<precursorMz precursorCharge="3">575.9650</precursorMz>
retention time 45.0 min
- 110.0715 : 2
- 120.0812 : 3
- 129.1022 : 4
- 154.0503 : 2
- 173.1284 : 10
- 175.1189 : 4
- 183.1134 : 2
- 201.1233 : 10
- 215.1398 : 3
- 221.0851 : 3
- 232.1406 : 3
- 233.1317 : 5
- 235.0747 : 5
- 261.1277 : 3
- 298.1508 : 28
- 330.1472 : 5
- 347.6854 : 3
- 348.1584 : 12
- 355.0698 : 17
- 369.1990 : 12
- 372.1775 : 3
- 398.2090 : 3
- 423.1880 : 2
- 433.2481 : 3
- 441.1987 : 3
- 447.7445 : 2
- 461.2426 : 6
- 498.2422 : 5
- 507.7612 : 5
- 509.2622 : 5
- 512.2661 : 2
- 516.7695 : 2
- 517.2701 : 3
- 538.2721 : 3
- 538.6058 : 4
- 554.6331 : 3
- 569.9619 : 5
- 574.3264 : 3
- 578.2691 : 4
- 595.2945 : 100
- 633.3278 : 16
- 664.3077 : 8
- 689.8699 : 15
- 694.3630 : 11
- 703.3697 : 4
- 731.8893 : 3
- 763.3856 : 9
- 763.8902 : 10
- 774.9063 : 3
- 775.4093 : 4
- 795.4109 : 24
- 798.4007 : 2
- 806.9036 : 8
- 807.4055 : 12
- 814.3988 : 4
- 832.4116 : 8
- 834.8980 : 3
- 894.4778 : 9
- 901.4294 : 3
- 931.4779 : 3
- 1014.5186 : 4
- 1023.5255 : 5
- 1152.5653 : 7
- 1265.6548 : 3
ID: LSM(ox)IIEEVTVPEH(cam)R, leaning
Observed mass: 1724.873 Da
Annotation:
mz,ion
595.2945,y4
298.1508,y4++
795.4109,y6
633.3278,y10++
689.8699,y11++
369.1990,y2
807.4055,y13++ M+1
348.1584,b3
694.3630,y5
763.8902,y12++ M+1
173.1284,a2
201.1233,b2
763.3856,y12++
894.4778,y7
806.9036,y13++
832.4116,b7
1152.5653,y9
461.2426,b4
235.0747,int SM(ox)
330.1472,b3-H2O
1023.5255,y8
569.9619,precursor-H2O+++
509.2622,y12+++
498.2422,y3
233.1317,int M(ox)I-CO
538.6058,y13+++ M+1
1014.5186,b9-H2O
175.1189,y1
814.3988,b7-H2O
775.4093,y13-CH4SO++ M+1
578.2691,y4-NH3
703.3697,b6
574.3264,b5
372.1775,int IEE
538.2721,y13+++
261.1277,int M(ox)I
774.9063,y13-CH4SO++
398.2090,y6++
433.2481,a4
931.4779,b8
1265.6548,y10
347.6854,y5++
554.6331,precursor-CH4SO+++
183.1134,b2-H2O
110.0715,Imm-H
447.7445,y7++
512.2661,y8++

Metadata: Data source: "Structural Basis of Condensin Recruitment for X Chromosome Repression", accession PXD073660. Material from Caenorhabditis elegans was analysed. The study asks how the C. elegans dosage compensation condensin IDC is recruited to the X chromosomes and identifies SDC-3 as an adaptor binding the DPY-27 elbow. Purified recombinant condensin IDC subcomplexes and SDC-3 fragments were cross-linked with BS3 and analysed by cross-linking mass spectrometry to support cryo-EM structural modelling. Conditions of this sample: treatment: BS3 cross-linking; dose: 0.5 mM BS3; extract: in-gel trypsin digest of cross-linked bands. Protease used: trypsin. Mass spectrometer: Orbitrap Ascend.